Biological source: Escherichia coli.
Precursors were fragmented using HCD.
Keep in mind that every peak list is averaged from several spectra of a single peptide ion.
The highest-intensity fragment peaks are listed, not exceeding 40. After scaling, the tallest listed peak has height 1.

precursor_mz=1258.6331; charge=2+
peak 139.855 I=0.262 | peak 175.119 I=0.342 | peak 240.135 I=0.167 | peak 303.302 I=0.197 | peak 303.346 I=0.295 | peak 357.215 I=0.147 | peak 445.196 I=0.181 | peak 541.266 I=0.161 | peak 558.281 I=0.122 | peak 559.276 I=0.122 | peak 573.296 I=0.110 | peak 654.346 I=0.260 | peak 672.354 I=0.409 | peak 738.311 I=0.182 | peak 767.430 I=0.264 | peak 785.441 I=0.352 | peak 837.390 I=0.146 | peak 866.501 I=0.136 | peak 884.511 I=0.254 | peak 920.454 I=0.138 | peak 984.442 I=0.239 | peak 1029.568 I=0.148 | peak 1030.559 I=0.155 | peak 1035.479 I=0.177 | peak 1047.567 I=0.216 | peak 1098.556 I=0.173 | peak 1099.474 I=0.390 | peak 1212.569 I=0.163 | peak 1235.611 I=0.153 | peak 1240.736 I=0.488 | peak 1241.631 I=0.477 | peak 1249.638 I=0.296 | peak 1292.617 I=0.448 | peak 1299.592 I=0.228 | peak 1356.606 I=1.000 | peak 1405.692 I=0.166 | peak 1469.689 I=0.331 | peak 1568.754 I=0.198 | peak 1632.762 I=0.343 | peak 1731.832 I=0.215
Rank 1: GSLVSDLIVYLGSIDFVM(+15.99)SDVDR [almost certain, 99%]
Elemental formula: C111H178N26O38S
Bonds covered: 13 of 22
Protein: NADH-quinone oxidoreductase subunit C/D (nuoC, P33599)
Location: 574-596
Organism: Escherichia coli
Residues the ladder does not order: G1-V4, S5-D6, F16-V17, M18-D22
Explained peaks: {"y(1)": 175.119, "y(6)": 738.311, "y(8)": 984.442, "y(9)": 1099.474, "y(10)": 1212.569, "y(11)": 1299.592, "y(12)": 1356.606, "y(13)": 1469.689, "y(14)": 1632.762, "y(15)": 1731.832, "b(4)": 357.215, "b(6)": 559.276, "b(7)": 672.354, "b(8)": 785.441, "b(9)": 884.511, "b(10)": 1047.567, "y(8)-CH4SO": 920.454, "y(9)-CH4SO": 1035.479, "y(12)-CH4SO": 1292.617, "y(13)-CH4SO": 1405.692, "y(14)-CH4SO": 1568.754, "b(3)-H2O": 240.135, "b(6)-H2O": 541.266, "b(7)-H2O": 654.346, "b(8)-H2O": 767.430, "b(9)-H2O": 866.501, "b(10)-H2O": 1029.568, "precursor-H2O 2+": 1249.638, "b(10)-H2O M+1": 1030.559}